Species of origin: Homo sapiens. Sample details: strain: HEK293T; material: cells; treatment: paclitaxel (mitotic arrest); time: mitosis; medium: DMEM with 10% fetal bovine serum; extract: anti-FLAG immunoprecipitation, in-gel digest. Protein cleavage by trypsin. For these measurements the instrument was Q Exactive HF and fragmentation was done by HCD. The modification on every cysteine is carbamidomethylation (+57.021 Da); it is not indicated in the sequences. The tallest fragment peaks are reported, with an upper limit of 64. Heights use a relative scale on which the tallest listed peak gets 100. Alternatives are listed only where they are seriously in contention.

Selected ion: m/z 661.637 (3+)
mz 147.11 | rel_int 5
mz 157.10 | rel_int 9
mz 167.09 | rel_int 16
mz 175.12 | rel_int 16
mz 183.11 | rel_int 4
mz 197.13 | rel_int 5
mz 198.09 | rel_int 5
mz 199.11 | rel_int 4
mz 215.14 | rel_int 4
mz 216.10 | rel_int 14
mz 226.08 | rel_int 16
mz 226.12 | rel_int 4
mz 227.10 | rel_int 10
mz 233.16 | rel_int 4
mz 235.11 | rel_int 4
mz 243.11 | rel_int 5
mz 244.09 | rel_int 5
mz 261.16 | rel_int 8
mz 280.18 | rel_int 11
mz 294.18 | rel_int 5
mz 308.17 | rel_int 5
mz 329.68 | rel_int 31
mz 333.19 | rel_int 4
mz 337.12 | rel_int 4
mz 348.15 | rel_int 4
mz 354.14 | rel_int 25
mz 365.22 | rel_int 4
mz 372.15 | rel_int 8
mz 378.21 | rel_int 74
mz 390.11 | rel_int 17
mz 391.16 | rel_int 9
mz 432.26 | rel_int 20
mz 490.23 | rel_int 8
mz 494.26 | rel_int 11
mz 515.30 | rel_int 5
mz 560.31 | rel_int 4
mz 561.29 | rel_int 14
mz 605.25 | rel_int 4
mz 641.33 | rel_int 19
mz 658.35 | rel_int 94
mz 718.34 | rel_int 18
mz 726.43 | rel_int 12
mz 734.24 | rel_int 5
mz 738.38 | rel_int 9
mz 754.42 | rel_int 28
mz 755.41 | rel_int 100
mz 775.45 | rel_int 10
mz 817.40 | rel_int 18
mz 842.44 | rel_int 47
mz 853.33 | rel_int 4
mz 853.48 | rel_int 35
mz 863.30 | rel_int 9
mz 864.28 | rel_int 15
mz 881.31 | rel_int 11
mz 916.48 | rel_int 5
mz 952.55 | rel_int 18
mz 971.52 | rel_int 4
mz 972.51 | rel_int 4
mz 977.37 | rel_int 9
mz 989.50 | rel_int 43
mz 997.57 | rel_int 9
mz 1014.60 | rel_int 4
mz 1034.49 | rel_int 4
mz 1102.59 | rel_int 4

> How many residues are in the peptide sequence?
The peptide has 17 residues.

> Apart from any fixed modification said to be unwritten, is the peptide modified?
The answer is no.

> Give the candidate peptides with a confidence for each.
NTENCDFLFSPPEVTGR (high, 99%)

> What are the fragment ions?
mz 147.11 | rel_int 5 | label ?
mz 157.10 | rel_int 9 | label ?
mz 167.09 | rel_int 16 | label ?
mz 175.12 | rel_int 16 | label y1
mz 183.11 | rel_int 4 | label ?
mz 197.13 | rel_int 5 | label ?
mz 198.09 | rel_int 5 | label b2-H2O
mz 199.11 | rel_int 4 | label internal PE-CO
mz 215.14 | rel_int 4 | label ?
mz 216.10 | rel_int 14 | label b2
mz 226.08 | rel_int 16 | label internal EN-H2O
mz 226.12 | rel_int 4 | label ?
mz 227.10 | rel_int 10 | label internal PE
mz 233.16 | rel_int 4 | label internal FL-CO
mz 235.11 | rel_int 4 | label internal FS
mz 243.11 | rel_int 5 | label ?
mz 244.09 | rel_int 5 | label internal EN
mz 261.16 | rel_int 8 | label internal FL
mz 280.18 | rel_int 11 | label ?
mz 294.18 | rel_int 5 | label ?
mz 308.17 | rel_int 5 | label ?
mz 329.68 | rel_int 31 | label y6++
mz 333.19 | rel_int 4 | label y3
mz 337.12 | rel_int 4 | label ?
mz 348.15 | rel_int 4 | label ?
mz 354.14 | rel_int 25 | label ?
mz 365.22 | rel_int 4 | label ?
mz 372.15 | rel_int 8 | label ?
mz 378.21 | rel_int 74 | label y7++
mz 390.11 | rel_int 17 | label internal NCD
mz 391.16 | rel_int 9 | label ?
mz 432.26 | rel_int 20 | label y4
mz 490.23 | rel_int 8 | label ?
mz 494.26 | rel_int 11 | label ?
mz 515.30 | rel_int 5 | label ?
mz 560.31 | rel_int 4 | label ?
mz 561.29 | rel_int 14 | label ?
mz 605.25 | rel_int 4 | label ?
mz 641.33 | rel_int 19 | label y6-NH3
mz 658.35 | rel_int 94 | label y6
mz 718.34 | rel_int 18 | label ?
mz 726.43 | rel_int 12 | label ?
mz 734.24 | rel_int 5 | label b6
mz 738.38 | rel_int 9 | label y7-NH3
mz 754.42 | rel_int 28 | label ?
mz 755.41 | rel_int 100 | label y7
mz 775.45 | rel_int 10 | label ?
mz 817.40 | rel_int 18 | label ?
mz 842.44 | rel_int 47 | label y8
mz 853.33 | rel_int 4 | label ?
mz 853.48 | rel_int 35 | label ?
mz 863.30 | rel_int 9 | label b7-H2O
mz 864.28 | rel_int 15 | label b7-NH3
mz 881.31 | rel_int 11 | label b7
mz 916.48 | rel_int 5 | label ?
mz 952.55 | rel_int 18 | label ?
mz 971.52 | rel_int 4 | label ?
mz 972.51 | rel_int 4 | label ?
mz 977.37 | rel_int 9 | label b8-NH3
mz 989.50 | rel_int 43 | label y9
mz 997.57 | rel_int 9 | label ?
mz 1014.60 | rel_int 4 | label ?
mz 1034.49 | rel_int 4 | label ?
mz 1102.59 | rel_int 4 | label y10